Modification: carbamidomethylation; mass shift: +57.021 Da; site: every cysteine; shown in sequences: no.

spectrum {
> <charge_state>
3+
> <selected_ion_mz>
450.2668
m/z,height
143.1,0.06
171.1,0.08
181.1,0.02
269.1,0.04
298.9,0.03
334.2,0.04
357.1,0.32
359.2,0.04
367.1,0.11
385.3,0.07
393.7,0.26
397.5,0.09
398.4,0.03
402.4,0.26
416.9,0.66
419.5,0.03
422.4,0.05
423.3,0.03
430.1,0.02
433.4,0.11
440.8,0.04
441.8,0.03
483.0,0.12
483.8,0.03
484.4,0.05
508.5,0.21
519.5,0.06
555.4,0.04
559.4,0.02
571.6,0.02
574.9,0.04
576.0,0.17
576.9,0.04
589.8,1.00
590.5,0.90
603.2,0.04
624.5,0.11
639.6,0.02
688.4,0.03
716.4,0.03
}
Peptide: AVYLVAVAHHLR
Est. probability: 0.99
PTMs: none
Chemical formula: C63H101N19O14
Monoisotopic mass: 1347.7775 Da
Matched intensity: 39%
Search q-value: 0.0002
From protein: U3 small nucleolar RNA-associated protein 22 (CHLRE_07g332800v5, A0A2K3DK03)
Protein positions: 239-250
Peak identities: 367.1 y6²⁺ | 402.4 y7²⁺ | 508.5 y9²⁺ | 589.8 y10²⁺ | 639.6 y11²⁺ | 171.1 b2 | 334.2 b3 | 716.4 b7 | 143.1 a2 | 393.7 y10³⁺ or y7-NH3²⁺

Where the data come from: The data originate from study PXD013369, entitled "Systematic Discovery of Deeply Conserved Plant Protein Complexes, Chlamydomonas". Sampled organism(s): Chlamydomonas reinhardtii. Sample details: run type: fraction series; strain: UTEX 2337 (cell wall-less); material: whole cells; extract: nuclear extract (CelLytic PN kit); method: size exclusion fractionation (BioSep-SEC-s4000), Orbitrap Fusion; fraction: 27. Digested with trypsin. Fragments were measured at unit resolution, so match them within 0.5 m/z.